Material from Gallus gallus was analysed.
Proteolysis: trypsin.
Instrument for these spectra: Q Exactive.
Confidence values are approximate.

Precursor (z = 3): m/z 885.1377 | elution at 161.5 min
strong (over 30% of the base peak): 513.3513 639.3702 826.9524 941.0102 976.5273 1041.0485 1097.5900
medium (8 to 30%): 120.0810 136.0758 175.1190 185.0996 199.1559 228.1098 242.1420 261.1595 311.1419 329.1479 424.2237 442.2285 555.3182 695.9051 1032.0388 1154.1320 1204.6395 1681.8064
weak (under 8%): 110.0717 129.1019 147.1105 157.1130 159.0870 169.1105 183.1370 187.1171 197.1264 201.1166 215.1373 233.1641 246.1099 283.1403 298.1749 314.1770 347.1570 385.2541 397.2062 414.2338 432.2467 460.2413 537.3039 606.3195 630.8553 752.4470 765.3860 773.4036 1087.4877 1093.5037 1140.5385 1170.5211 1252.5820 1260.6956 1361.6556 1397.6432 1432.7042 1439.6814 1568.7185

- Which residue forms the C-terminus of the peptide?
  Residue: arginine (R).

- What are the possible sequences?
  SGTTLLEALDC(mmts)ILPPTRPTDKPLR (high)

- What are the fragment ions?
  175.1190	y1
197.1264	TL-H2O internal
215.1373	TL internal
246.1099	b3
329.1479	b4-H2O
347.1570	b4
385.2541	y3
432.2467	a5
442.2285	b5-H2O
460.2413	b5
513.3513	y4
555.3182	b6-H2O
630.8553	y11-NH3++
639.3702	y11++
752.4470	y13++
773.4036	b8
826.9524	y14++
941.0102	y16++
976.5273	y17++
1032.0388	y18-H2O++
1041.0485	y18++
1097.5900	y19++
1154.1320	y20++
1260.6956	y11-NH3

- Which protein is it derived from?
  Elongation factor 1-alpha 1 (EEF1A, Q90835), residues 224 to 247 (shared; other genes: 2).